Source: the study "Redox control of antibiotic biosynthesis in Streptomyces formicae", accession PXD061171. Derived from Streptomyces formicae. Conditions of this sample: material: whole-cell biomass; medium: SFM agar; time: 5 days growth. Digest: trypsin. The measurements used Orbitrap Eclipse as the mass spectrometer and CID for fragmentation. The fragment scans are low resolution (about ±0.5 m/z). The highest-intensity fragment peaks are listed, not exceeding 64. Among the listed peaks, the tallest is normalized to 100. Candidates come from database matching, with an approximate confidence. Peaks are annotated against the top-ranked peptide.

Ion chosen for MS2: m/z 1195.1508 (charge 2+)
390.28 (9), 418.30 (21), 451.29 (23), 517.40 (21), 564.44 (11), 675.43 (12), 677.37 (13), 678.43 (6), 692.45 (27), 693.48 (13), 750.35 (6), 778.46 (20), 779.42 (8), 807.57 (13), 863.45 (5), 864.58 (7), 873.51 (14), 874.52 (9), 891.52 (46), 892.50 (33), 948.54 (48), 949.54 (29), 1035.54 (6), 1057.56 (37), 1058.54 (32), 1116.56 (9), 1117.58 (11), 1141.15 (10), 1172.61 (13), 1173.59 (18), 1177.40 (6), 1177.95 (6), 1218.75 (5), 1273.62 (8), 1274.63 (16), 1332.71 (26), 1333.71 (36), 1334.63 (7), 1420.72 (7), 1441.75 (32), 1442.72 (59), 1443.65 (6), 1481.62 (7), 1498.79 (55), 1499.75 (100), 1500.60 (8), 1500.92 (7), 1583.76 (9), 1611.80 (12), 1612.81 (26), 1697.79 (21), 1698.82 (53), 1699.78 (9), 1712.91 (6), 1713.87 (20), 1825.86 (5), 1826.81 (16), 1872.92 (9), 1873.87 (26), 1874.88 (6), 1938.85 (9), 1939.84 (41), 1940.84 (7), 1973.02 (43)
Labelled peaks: {"451.29": "y1", "564.44": "y2", "692.45": "y3", "807.57": "y4", "1057.56": "y6", "1172.61": "y7", "1273.62": "y8", "1441.75": "y10", "1498.79": "y11", "1611.80": "y12", "1712.91": "y13", "1872.92": "y14", "418.30": "b1", "517.40": "b2", "677.37": "b3", "778.46": "b4", "891.52": "b5", "948.54": "b6", "1116.56": "b8", "1332.71": "b10", "1697.79": "b13", "1825.86": "b14", "1938.85": "b15", "675.43": "y3-NH3", "1481.62": "y11-NH3", "873.51": "b5-H2O", "390.28": "a1", "863.45": "a5", "678.43": "b3 isotope", "693.48": "y3 isotope", "779.42": "b4 isotope", "874.52": "b5-H2O isotope", "892.50": "b5 isotope", "949.54": "b6 isotope"}
Likeliest peptide: [TMTpro]-IVC[Carbamidomethyl]TLGPATDSYDQIK[TMTpro]
Reliability: high, 99%
Mods: a TMTpro tag on the N-terminus, carbamidomethylation on C3 and a TMTpro tag on K16; Chemical formula: C93[13C]14H175N21[15N]4O33S; Calculated mass: 2388.2856 Da; Error: +0.6 ppm; Matched intensity: 51%; Bond coverage: 13 of 15; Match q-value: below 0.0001; Taxon: Streptomyces formicae